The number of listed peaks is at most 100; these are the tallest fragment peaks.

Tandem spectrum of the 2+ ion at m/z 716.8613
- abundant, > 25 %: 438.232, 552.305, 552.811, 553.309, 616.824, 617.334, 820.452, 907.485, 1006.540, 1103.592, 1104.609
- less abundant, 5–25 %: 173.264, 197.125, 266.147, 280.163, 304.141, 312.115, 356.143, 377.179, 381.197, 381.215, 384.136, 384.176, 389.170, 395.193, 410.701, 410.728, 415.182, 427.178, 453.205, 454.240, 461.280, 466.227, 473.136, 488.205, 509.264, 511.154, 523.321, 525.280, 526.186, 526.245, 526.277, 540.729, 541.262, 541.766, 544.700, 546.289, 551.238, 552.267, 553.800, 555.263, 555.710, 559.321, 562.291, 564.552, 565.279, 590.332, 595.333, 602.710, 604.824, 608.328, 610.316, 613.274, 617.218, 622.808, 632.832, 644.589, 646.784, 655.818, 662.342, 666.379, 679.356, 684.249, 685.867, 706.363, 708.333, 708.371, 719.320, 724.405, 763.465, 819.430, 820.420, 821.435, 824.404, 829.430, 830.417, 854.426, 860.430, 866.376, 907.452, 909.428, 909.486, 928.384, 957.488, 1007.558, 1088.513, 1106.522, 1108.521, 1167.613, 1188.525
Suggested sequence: AEEPVSPLTAYQK
Chance of being right: 99%
Precursor error: -11.5 ppm | Bonds covered: 8 of 12 | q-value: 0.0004 | Taxon: Rattus norvegicus | Order not fixed by the main ion series: A1-E2, P7-L8, Y11-K13
Annotated peaks: {"b3-H2O": 312.115, "EEP internal": 356.143, "y7^2+": 410.728, "b4": 427.178, "y3": 438.232, "y8^2+": 454.240, "y4": 509.264, "b5": 526.245, "PLTAY internal": 546.289, "y10^2+": 552.305, "y10^2+ iso1": 552.811, "y10^2+ iso2": 553.309, "y5": 610.316, "b6": 613.274, "y11^2+": 616.824, "y6-NH3": 706.363, "y7": 820.452, "y8": 907.485, "y9": 1006.540, "y10": 1103.592}

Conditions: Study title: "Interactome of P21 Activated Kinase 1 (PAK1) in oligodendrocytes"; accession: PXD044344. Species of origin: Rattus norvegicus. Recorded for this sample: material: primary oligodendrocyte culture cells; treatment: anti-PAK1 immunoprecipitation; time: 4 days in vitro; extract: PAK1 immunoprecipitate, in-gel trypsin digest. Digest: trypsin. Acquired on timsTOF Pro.